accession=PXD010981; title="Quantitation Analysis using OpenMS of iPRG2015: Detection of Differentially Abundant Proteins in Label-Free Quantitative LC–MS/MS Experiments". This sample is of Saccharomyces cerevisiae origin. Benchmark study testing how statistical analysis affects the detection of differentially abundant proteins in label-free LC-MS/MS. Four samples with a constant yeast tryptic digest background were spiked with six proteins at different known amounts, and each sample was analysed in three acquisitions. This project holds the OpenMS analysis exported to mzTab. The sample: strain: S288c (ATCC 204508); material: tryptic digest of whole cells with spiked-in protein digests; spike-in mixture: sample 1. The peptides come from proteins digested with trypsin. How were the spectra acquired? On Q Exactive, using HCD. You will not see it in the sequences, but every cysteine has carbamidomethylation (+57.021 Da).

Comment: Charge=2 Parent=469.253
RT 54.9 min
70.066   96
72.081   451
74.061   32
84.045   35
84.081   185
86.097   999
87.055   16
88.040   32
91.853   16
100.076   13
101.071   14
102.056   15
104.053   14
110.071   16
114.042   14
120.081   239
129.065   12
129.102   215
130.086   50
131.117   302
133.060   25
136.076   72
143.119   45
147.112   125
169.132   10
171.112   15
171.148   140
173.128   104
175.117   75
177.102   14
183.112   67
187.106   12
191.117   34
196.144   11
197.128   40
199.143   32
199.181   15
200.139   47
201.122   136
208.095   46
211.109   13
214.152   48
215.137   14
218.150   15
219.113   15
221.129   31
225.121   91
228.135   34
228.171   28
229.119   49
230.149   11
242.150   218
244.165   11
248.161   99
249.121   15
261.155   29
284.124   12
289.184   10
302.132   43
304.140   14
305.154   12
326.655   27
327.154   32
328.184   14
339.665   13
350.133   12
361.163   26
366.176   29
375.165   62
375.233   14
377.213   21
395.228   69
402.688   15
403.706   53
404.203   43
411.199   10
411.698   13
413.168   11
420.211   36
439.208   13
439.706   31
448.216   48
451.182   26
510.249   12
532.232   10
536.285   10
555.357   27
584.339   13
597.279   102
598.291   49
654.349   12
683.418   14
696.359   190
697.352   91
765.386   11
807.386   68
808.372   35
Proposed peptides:
  LQVSDFTK - 99%
Modifications: none
Formula: C42H68N10O14
Calculated mass: 936.4916 Da
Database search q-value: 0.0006
Protein match: U3 small nucleolar RNA-associated protein 20 (UTP20, P35194)
Measured neutral mass: 936.491 Da
Peak identities:
72.081	V immonium
74.061	T immonium
84.045	Q-NH3 immonium
84.081	K-NH3 immonium
86.097	L/I immonium
88.040	D immonium
101.071	Q immonium
120.081	F immonium
129.102	y1-H2O
130.086	y1-NH3
147.112	y1
187.106	VS internal
200.139	QV-CO internal
214.152	a2
221.129	FT-CO internal
225.121	b2-NH3
228.135	QV internal
230.149	y2-H2O
242.150	b2
248.161	y2
249.121	FT internal
284.124	VSD-H2O internal
302.132	VSD internal
350.133	SDF internal
377.213	y3-H2O
395.228	y3
403.706	y7-H2O^2
404.203	y7-NH3^2
451.182	SDFT internal
510.249	y4
597.279	y5
696.359	y6
807.386	y7-NH3